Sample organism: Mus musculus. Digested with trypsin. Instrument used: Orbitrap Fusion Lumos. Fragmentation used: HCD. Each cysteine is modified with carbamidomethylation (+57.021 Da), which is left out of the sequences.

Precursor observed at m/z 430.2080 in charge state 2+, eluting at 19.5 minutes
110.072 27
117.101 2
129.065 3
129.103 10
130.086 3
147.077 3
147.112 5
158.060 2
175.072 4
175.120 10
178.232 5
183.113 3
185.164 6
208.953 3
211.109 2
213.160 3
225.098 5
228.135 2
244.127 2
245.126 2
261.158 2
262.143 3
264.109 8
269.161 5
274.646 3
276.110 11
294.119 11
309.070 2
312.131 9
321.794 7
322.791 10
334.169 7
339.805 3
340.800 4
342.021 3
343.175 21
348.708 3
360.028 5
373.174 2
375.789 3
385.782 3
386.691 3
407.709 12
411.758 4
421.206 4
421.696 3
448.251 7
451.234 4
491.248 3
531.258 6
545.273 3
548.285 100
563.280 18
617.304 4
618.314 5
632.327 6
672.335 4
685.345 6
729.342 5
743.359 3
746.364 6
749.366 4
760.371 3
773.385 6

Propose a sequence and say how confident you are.
SSHPFER (prob. 98%)

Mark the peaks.
110.072  immonium H
147.077  a(2)
175.072  b(2)
175.120  y(1)
225.098  SH internal
274.646  y(4)++
294.119  b(3)-H2O
312.131  b(3)
334.169  y(5)-H2O++
343.175  y(5)++
386.691  y(6)++
421.206  precursor-H2O++
421.696  precursor-NH3++
451.234  y(3)
531.258  y(4)-NH3
548.285  y(4)
685.345  y(5)